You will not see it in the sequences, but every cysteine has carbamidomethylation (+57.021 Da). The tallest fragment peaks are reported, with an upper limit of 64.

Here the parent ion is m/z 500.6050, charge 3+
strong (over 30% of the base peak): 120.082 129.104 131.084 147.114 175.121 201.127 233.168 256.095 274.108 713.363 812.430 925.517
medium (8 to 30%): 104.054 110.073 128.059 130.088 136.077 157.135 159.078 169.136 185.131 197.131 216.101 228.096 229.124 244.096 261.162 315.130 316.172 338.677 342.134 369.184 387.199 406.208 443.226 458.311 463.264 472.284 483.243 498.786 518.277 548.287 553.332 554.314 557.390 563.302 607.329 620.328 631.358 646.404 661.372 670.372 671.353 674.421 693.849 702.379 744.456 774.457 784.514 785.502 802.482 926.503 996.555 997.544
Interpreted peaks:
y1 +R: 175.12
y4 +HQI: 553.33
y5 +C: 713.36
y6 +V: 812.43
y7 +L: 925.52
y7²⁺: 463.26
y8 +A: 996.56
y8²⁺: 498.79
y9²⁺ +E: 563.30
y10²⁺ +N: 620.33
y11²⁺ +F: 693.85
b2 +IF: 261.16
b6-H2O: 670.37
b6-NH3: 671.35
a2: 233.17
immonium H: 110.07
immonium F: 120.08
Proposed sequence: IFNEALVCHQIR (very strong, 99%)
Mods: only the fixed ones
Calculated monoisotopic mass: 1498.7715 Da
Precursor error: +14.5 ppm
Explained intensity: 36%
Taxon: Homo sapiens
Observed mass: 1498.793 Da
Order not shown by the fragments: H9-I11

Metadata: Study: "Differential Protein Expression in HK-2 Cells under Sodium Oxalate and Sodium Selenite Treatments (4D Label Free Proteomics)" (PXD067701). The specimen is from Homo sapiens. Conditions of this sample: strain: HK-2; material: cells. Peptides were generated by digestion with trypsin. Precursors were fragmented using HCD; instrument: Q Exactive.